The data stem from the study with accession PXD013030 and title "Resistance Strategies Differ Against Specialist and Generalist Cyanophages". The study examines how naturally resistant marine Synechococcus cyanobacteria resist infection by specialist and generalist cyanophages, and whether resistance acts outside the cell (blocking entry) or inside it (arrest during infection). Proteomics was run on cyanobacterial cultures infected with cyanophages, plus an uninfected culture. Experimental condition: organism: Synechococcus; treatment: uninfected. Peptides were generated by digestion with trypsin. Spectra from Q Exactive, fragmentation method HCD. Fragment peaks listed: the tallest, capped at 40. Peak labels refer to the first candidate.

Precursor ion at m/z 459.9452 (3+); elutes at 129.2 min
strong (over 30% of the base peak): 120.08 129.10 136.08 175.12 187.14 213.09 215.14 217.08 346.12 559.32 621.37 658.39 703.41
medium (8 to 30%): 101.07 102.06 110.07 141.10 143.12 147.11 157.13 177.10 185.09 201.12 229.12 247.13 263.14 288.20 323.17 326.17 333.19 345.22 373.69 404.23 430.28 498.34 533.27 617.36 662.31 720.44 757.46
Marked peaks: none made
Best candidate: not identified
Observed mass: 1376.814 Da